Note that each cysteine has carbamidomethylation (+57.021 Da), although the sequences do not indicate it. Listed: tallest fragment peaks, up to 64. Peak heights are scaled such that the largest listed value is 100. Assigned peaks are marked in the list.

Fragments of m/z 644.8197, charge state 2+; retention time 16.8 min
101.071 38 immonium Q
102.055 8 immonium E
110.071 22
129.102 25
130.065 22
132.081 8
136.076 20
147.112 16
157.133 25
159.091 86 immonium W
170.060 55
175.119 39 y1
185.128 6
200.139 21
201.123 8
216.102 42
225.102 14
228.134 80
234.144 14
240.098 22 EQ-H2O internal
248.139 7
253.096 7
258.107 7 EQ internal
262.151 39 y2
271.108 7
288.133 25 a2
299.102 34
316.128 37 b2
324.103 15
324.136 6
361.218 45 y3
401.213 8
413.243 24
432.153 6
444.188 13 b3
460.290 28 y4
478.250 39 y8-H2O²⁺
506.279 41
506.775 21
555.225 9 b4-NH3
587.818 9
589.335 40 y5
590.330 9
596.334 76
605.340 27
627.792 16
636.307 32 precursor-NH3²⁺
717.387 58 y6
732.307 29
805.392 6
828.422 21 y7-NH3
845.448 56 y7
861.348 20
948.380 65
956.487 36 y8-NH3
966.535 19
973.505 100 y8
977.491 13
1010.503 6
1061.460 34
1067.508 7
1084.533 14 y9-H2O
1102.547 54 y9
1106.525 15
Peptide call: WEQQQEVVSR (secure)
PTMs: none
Calculated mass: 1287.6208 Da
Error: +3.2 ppm
Explained intensity: 48%
Backbone bonds with an ion: 9 of 9
Protein: Drebrin-like protein (DBNL, Q9UJU6)
Species: Homo sapiens
Neutral mass: 1287.625 Da
Residues the ladder does not order: none

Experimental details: The sample is from Homo sapiens. Experimental condition: run type: fraction series; strain: Hep3B; material: cells; health: hepatocellular carcinoma; method: Q Exactive, data-dependent LC-MS/MS; fraction: fraction 19. Dissociation method: HCD.